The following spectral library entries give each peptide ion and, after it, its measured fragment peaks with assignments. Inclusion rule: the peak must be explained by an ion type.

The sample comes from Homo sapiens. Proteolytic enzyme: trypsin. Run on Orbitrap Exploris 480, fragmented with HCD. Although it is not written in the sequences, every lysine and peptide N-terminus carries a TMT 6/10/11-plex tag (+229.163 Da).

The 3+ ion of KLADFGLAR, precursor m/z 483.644
112.0880, 10 "imm(R-NH3)"
120.0819, 13 "imm(F)"
158.0939, 18 "y(1)-NH3"
175.1206, 61 "y(1)"
229.1316, 12 "y(2)-NH3"
230.1723, 47 "whole tag"
246.1581, 4 "y(2)"
294.2204, 22 "b(1)++"
318.1839, 3 "int(FGL)"
350.7627, 11 "b(2)++"
386.2816, 10 "b(3)++"
416.2653, 9 "y(4)"
443.7958, 98 "b(4)++"
477.6385, 6 "p-H2O+++"
517.3307, 23 "b(5)++"
545.8417, 100 "b(6)++"
546.3086, 4 "y(5)-NH3"
563.3351, 77 "y(5)"
602.3841, 27 "b(7)++"
637.9066, 7 "b(8)++"
678.3643, 11 "y(6)"
749.4000, 17 "y(7)"
862.4861, 16 "y(8)"
886.5871, 4 "b(4)"
1090.6769, 8 "b(6)"
ID confidence: very high, 98%

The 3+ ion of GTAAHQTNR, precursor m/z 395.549
110.0712, 100 "imm(H)"
112.0867, 4 "imm(R-NH3)"
158.0922, 4 "y(1)-NH3"
175.1187, 14 "y(1)"
230.1699, 12 "whole tag"
266.1248, 2 "int(HQ)"
272.1350, 5 "y(2)-NH3"
287.1912, 3 "b(1)"
289.1617, 2 "y(2)"
328.1668, 5 "y(5)++"
334.1892, 3 "b(5)++"
360.2441, 4 "a(2)"
370.2287, 2 "b(2)-H2O"
373.1829, 2 "y(3)-NH3"
388.2388, 16 "b(2)"
390.2089, 13 "y(3)"
398.2189, 2 "b(6)++"
431.2808, 13 "a(3)"
441.2651, 2 "b(3)-H2O"
459.2758, 40 "b(3)"
500.2564, 5 "y(4)-H2O"
501.2404, 8 "y(4)-NH3"
502.3180, 14 "a(4)"
518.2676, 22 "y(4)"
530.3129, 38 "b(4)"
639.3774, 3 "a(5)"
655.3264, 6 "y(5)"
667.3736, 2 "b(5)"
726.3627, 2 "y(6)"
ID confidence: very high, 99%